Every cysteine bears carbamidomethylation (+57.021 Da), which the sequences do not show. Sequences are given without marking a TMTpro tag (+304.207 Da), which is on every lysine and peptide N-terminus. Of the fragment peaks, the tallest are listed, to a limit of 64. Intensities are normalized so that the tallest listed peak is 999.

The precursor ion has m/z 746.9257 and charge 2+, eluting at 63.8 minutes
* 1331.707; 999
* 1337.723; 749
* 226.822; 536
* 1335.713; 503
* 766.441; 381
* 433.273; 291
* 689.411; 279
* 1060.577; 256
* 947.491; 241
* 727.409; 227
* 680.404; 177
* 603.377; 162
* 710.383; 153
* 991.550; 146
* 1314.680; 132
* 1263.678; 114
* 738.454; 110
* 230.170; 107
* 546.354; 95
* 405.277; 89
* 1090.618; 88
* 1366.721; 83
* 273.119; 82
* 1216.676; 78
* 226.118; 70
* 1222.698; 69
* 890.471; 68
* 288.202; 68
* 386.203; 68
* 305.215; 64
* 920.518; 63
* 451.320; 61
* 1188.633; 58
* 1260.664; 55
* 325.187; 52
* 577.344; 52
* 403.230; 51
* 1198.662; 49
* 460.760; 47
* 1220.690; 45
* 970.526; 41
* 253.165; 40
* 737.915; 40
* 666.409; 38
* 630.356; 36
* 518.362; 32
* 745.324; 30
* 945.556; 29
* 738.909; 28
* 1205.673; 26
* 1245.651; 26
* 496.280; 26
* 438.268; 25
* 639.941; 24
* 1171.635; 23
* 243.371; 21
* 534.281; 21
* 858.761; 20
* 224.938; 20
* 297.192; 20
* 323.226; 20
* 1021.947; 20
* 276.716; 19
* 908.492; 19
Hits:
1) QLGYPGAVLRD (0.99)
Molecular formula: C61[13C]7H110N16[15N]2O19
Theoretical neutral mass: 1491.8370 Da
Mass error: -0.1 ppm
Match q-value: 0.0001
Order not fixed by the main ion series: L9-R10
Fragment matches:
403.230	y3
630.356	y6
727.409	y7
890.471	y8
947.491	y9
1060.577	y10
433.273	b1
546.354	b2
603.377	b3
766.441	b4
920.518	b6
991.550	b7
1090.618	b8
680.404	b10++
273.119	y2-NH3
386.203	y3-NH3
710.383	y7-NH3
405.277	a1
518.362	a2
737.915	parent-H2O++
226.118	internal PGA
325.187	internal PGAV
438.268	internal PGAVL
305.215	intact tag

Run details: Digestion was done with trypsin. Note that the instrument was Orbitrap Fusion Lumos.